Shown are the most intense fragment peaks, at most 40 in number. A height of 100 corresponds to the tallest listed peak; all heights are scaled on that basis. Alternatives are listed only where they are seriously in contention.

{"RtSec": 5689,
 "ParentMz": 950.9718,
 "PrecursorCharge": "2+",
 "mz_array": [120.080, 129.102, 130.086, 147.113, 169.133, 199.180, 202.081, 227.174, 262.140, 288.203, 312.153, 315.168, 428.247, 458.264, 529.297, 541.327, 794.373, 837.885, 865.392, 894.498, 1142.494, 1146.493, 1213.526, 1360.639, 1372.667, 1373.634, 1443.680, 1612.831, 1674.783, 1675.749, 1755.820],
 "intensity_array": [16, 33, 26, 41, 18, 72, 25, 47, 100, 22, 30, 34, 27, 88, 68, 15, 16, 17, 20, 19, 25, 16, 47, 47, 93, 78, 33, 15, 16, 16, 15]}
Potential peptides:
1. LLSNLFANYAGADAPVDK plus a sodium ion in place of a proton (+21.982 Da), site not determined, probability 90%
Measured neutral mass: 1899.929 Da
What each peak is: 262.140 y(2) | 1372.667 b(13) | 458.264 y(4) | 199.180 a(2) | 529.297 y(5) | 227.174 b(2) | 1213.526 y(12) | 1360.639 y(13) | 147.113 y(1) | 315.168 internal-LSN | 129.102 y(1)-H2O | 1443.680 b(14) | 312.153 internal-PVD | 428.247 b(4) | 130.086 y(1)-NH3 | 1142.494 y(11) | 202.081 internal-SN | 865.392 y(9) | 837.885 y(16)^2+ | 120.080 Imm-F | 1674.783 y(16) | 794.373 y(8) | 541.327 b(5)

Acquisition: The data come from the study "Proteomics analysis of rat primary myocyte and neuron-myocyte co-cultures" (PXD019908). The biological material was derived from Rattus norvegicus. The peptides result from digestion with trypsin. Spectrometer: Q Exactive.